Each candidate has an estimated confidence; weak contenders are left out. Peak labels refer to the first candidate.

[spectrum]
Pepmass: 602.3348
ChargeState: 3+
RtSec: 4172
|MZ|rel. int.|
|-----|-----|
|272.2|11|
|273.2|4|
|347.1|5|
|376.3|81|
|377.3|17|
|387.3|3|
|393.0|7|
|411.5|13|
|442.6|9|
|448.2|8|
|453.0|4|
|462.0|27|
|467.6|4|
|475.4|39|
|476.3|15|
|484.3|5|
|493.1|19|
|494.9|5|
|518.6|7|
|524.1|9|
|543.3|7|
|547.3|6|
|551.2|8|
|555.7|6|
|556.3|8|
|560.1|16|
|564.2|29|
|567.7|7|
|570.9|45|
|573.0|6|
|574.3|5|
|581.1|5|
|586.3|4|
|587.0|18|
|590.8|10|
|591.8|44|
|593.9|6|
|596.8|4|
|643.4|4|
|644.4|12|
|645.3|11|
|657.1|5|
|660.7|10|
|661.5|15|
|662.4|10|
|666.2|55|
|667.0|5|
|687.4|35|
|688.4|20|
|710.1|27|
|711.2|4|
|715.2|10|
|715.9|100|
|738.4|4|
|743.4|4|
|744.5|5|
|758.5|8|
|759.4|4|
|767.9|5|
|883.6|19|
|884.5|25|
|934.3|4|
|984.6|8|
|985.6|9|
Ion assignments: y1 376.3, b10++ 666.2, y2 475.4, b4 687.4, y6++ 462.0, b4 M+1 688.4, b7++ 493.1, b6 883.6, y1 M+1 377.3, y8++ 560.1, y4 661.5, y2 M+1 476.3, y5++ 411.5, y4-NH3 644.4, b6++ 442.6, b3-H2O 556.3, b7 984.6, b3 574.3, y4-H2O 643.4
Leading candidate: [TMT6plex]-QSELPVTC[Carbamidomethyl]GEVK[TMT6plex] (confidence 99%)
Mods: a TMT 6/10/11-plex tag on the N-terminus, carbamidomethylation on C8 and a TMT 6/10/11-plex tag on K12
Elemental formula: C72[13C]8H135N17[15N]2O25S
Calculated mass: 1803.9806 Da
Precursor mass error: +1.1 ppm
Explained intensity: 44%
Source protein: Nuclear autoantigen Sp-100 (SP100, P23497)
Location: 602-613
Precursor neutral mass: 1803.983 Da
Order taken from the database: Q1-E3, P5-V6, G9-E10

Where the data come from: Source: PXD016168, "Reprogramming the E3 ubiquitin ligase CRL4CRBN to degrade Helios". The sample was obtained from Homo sapiens. The sample: run type: fraction series; strain: Jurkat; material: cells; health: T-cell acute lymphoblastic leukemia cell line; time: 4 hours; tmt channels: vehicle (DMSO) x3, ALV1 1 µM, ALV2 1 µM; fraction: 7. Protein cleavage by trypsin. MS instrument: Orbitrap Fusion Lumos | fragmentation: CID. MS2 resolution: low (0.5 m/z tolerance).